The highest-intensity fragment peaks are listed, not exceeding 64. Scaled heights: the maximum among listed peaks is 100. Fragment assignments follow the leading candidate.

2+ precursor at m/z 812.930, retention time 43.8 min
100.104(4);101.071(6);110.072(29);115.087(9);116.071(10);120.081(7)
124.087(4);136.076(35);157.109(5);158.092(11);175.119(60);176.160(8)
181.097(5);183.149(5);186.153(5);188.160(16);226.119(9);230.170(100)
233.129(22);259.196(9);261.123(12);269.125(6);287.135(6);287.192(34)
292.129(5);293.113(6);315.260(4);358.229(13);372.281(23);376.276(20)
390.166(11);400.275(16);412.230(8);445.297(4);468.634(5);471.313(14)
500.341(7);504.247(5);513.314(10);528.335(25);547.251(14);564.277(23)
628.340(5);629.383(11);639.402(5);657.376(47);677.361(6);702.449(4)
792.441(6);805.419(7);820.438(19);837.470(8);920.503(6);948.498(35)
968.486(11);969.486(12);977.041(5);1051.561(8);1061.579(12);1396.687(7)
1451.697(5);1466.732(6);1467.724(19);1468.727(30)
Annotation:
101.071: immonium Q
136.076: immonium Y
157.109: y1-H2O
158.092: y1-NH3
175.119: y1
230.170: intact tag
233.129: internal-PY-CO
259.196: a1
261.123: internal-PY
287.135: y2-NH3
287.192: b1
292.129: internal-YQ
293.113: internal-EY
372.281: a2
390.166: internal-PYQ(deam)
400.275: b2
500.341: a3
528.335: b3
547.251: y4-NH3
564.277: y4
629.383: a4
657.376: b4
677.361: y5
792.441: a5
805.419: y6
820.438: b5
920.503: a6
948.498: b6
968.486: y7
969.486: y7+i
1061.579: b7
Putative peptide: (tmt)-GLQEYQLPYQ(deam)R - 0.99
Mods: a TMT 6/10/11-plex tag on the N-terminus and deamidation on Q10
Monoisotopic mass: 1623.8460 Da
Intensity explained: 66%
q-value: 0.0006
Residues whose order the peaks leave open: P8-Q10

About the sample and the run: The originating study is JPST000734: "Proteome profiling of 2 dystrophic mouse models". The sample derives from Mus musculus. Experimental condition: strain: C57BL/6 background; material: tibialis anterior muscle; health: mixed: healthy and Duchenne muscular dystrophy models; multiplexed genotypes: wild type, mdx, mdx52 (3 mice each); fraction: IEF fraction 55. The protease here was trypsin. MS instrument: Q Exactive | fragmentation: HCD.